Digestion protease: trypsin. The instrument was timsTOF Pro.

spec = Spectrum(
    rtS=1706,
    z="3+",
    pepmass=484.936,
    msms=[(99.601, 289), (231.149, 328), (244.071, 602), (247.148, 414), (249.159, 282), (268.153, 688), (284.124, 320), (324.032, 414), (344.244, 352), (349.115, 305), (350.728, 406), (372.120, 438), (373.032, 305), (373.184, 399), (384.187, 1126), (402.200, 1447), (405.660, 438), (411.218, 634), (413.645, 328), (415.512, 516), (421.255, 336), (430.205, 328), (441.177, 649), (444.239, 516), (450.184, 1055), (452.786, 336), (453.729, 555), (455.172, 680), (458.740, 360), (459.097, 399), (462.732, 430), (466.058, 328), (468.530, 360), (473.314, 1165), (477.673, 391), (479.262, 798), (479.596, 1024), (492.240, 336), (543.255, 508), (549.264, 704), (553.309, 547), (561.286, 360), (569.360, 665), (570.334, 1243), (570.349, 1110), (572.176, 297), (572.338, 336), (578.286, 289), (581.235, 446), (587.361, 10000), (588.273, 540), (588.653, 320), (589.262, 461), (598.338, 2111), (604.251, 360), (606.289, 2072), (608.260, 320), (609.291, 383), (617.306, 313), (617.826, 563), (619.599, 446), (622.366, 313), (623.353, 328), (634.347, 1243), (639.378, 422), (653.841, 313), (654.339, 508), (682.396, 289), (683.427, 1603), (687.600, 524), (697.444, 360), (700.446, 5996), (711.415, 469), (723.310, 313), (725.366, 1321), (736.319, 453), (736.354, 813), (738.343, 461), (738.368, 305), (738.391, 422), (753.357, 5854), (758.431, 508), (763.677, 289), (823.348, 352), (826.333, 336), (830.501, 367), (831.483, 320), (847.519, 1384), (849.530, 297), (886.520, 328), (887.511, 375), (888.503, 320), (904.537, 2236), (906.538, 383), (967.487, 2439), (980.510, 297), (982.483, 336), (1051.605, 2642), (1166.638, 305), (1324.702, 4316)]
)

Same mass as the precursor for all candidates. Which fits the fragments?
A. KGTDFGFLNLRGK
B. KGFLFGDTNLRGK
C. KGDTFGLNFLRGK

Choice A, KGTDFGFLNLRGK.

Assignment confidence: 99%
Peak annotations:
y6++: 350.728
b4-H2O+: 384.187
b4+: 402.200
y4+: 473.314
parent-NH3+++: 479.262
parent-NH3+++ isotope: 479.596
b5+: 549.264
y5-NH3+: 570.334
y5+: 587.361
b6-H2O+: 588.273
b6-NH3+: 589.262
b6+: 606.289
y11++: 634.347
b12++: 653.841
y12-NH3++: 654.339
y6-NH3+: 683.427
y6+: 700.446
a7+: 725.366
b7-NH3+: 736.319
b7+: 753.357
y7-NH3+: 830.501
y7+: 847.519
y8-NH3+: 887.511
y8+: 904.537
y9+: 1051.605
y10+: 1166.638
y12+: 1324.702